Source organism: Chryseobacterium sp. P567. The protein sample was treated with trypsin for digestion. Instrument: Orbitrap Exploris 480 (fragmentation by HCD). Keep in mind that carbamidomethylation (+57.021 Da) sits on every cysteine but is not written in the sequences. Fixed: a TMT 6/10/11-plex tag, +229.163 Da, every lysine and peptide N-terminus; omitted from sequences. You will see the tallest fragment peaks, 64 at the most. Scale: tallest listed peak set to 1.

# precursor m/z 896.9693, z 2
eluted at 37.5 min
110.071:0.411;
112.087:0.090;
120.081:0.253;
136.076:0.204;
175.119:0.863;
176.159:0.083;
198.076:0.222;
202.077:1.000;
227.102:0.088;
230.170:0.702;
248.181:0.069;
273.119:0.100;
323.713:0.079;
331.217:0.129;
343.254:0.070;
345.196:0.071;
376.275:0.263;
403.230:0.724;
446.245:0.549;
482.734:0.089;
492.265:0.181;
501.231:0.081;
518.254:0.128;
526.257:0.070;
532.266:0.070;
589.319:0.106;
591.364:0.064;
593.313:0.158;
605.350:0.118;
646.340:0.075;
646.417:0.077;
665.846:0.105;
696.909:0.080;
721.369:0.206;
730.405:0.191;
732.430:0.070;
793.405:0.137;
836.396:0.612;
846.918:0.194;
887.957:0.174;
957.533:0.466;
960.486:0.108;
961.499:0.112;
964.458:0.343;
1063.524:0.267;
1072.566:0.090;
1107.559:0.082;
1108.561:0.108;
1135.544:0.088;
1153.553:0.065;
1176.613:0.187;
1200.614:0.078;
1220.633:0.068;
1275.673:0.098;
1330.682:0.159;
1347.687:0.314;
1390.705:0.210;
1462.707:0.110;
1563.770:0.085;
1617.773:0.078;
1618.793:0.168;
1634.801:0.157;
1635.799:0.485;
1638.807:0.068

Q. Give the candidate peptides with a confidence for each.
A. {"TDFQDQVLVDLDR": "99%"}

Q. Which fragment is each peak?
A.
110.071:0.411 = n/a;
112.087:0.090 = immonium R-NH3;
120.081:0.253 = immonium F;
136.076:0.204 = n/a;
175.119:0.863 = y1+;
176.159:0.083 = n/a;
198.076:0.222 = n/a;
202.077:1.000 = n/a;
227.102:0.088 = n/a;
230.170:0.702 = whole tag;
248.181:0.069 = n/a;
273.119:0.100 = y2-NH3+;
323.713:0.079 = n/a;
331.217:0.129 = b1+;
343.254:0.070 = n/a;
345.196:0.071 = n/a;
376.275:0.263 = n/a;
403.230:0.724 = y3+;
446.245:0.549 = b2+;
482.734:0.089 = n/a;
492.265:0.181 = n/a;
501.231:0.081 = y4-NH3+;
518.254:0.128 = y4+;
526.257:0.070 = n/a;
532.266:0.070 = n/a;
589.319:0.106 = n/a;
591.364:0.064 = n/a;
593.313:0.158 = b3+;
605.350:0.118 = n/a;
646.340:0.075 = n/a;
646.417:0.077 = n/a;
665.846:0.105 = n/a;
696.909:0.080 = n/a;
721.369:0.206 = b4+;
730.405:0.191 = y6+;
732.430:0.070 = n/a;
793.405:0.137 = n/a;
836.396:0.612 = b5+;
846.918:0.194 = n/a;
887.957:0.174 = precursor-H2O++;
957.533:0.466 = y8+;
960.486:0.108 = n/a;
961.499:0.112 = n/a;
964.458:0.343 = b6+;
1063.524:0.267 = b7+;
1072.566:0.090 = y9+;
1107.559:0.082 = n/a;
1108.561:0.108 = n/a;
1135.544:0.088 = n/a;
1153.553:0.065 = n/a;
1176.613:0.187 = b8+;
1200.614:0.078 = y10+;
1220.633:0.068 = n/a;
1275.673:0.098 = b9+;
1330.682:0.159 = n/a;
1347.687:0.314 = y11+;
1390.705:0.210 = b10+;
1462.707:0.110 = y12+;
1563.770:0.085 = n/a;
1617.773:0.078 = n/a;
1618.793:0.168 = b12+;
1634.801:0.157 = n/a;
1635.799:0.485 = n/a;
1638.807:0.068 = n/a

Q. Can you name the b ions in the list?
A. b1, b2, b3, b4, b5, b6, b7, b8, b9, b10 and b12.